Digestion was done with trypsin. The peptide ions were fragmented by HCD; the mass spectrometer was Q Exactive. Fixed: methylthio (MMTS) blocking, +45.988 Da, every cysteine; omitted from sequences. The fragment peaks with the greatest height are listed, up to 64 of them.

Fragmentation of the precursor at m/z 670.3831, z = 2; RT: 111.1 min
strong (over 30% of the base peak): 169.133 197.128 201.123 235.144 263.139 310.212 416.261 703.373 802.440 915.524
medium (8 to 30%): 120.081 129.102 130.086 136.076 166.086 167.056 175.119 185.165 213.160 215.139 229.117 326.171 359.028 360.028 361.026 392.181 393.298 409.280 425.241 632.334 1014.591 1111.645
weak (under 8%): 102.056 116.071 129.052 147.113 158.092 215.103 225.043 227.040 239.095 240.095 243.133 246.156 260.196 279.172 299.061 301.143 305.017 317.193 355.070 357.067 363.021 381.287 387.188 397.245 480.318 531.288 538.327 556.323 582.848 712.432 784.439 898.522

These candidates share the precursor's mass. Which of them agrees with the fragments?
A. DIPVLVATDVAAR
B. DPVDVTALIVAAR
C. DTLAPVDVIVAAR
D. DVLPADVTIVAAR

Choice A (DIPVLVATDVAAR).

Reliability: secure, 99%
Matched peaks: y1 at 175.119, y2 at 246.156, y3 at 317.193, y4 at 416.261, y5 at 531.288, y6 at 632.334, y7 at 703.373, y8 at 802.440, y9 at 915.524, y10 at 1014.591, y11 at 1111.645, y11++ at 556.323, b2 at 229.117, b3 at 326.171, b4 at 425.241, b5 at 538.327, y1-NH3 at 158.092, a2 at 201.123, a4 at 397.245, int. PV-CO at 169.133, int. VL-CO at 185.165, int. PV at 197.128, int. VL at 213.160, int. DV at 215.103, int. IPV at 310.212, int. VATD at 387.188, int. PVLV at 409.280, int. PVLVA at 480.318